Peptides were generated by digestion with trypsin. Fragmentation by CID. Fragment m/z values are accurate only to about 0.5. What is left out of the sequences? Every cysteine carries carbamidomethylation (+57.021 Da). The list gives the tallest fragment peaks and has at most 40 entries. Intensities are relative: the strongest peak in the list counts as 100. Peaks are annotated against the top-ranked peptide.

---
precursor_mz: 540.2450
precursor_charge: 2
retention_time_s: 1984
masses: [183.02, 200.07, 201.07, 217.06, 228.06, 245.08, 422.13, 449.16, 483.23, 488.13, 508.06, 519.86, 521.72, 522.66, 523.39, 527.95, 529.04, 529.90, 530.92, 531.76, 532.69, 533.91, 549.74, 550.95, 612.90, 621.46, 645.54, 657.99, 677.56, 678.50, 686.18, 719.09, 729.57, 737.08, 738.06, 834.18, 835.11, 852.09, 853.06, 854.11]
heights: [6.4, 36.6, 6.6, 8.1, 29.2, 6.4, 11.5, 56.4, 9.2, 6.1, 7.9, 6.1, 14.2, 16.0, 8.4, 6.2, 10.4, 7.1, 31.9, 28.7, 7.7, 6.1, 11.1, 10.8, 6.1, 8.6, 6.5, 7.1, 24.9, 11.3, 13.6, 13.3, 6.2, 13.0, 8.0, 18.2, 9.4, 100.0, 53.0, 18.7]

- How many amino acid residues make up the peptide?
  Peptide length = 9 residues.

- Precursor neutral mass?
  Multiplying (m/z − 1.00728) by 2 gives a neutral mass of 1078.475 Da.

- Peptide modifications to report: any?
  Yes. Modification(s): oxidation on M7.

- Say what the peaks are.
  y4+	422.13
y6+	737.08
y7+	852.09
y8++	483.23
b2+	228.06
b4+	529.04
b5+	657.99
y6-H2O+	719.09
a2+	200.07
y7-H2O+ or a7+	834.18
parent-H2O++	530.92
y6+ M+1	738.06
y7+ M+1	853.06

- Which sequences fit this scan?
  NIDWEGM[Oxidation]AK
Match confidence: firm

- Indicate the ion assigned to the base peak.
  m/z 852.09 is identified as y7+, representing the last 7 residues (DWEGMAK), charge 1+.

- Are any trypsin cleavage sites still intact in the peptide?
  None.